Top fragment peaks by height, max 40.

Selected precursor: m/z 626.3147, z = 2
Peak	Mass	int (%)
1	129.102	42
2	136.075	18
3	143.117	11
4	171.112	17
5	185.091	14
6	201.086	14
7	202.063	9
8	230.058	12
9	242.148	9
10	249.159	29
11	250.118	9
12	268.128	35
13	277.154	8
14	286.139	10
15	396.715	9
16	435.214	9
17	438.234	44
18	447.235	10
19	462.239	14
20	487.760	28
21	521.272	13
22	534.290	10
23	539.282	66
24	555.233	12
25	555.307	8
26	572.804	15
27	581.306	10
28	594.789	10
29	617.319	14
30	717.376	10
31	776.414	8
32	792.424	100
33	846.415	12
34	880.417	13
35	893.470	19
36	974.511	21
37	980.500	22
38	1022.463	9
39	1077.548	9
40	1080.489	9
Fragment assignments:
792.424 → y7
396.715 → y7^2
893.470 → y8 +T
447.235 → y8^2
980.500 → y9 +S
1077.548 → y10 +P
539.282 → y10^2
129.102 → y1-H2O
438.234 → y8-H2O^2
185.091 → int SP
268.128 → int PST-H2O
286.139 → int PST
136.075 → imm. Y
Ranking:
1) SSPSTPYTVNAK (80%)
Observed mass: 1250.615 Da

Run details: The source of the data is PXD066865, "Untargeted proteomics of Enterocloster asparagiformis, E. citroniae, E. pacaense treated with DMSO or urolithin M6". The sample: material: cell lysate; treatment: vehicle (DMSO); time: 4 h. The digestion used trypsin. Measurements were performed with Orbitrap Fusion as the instrument.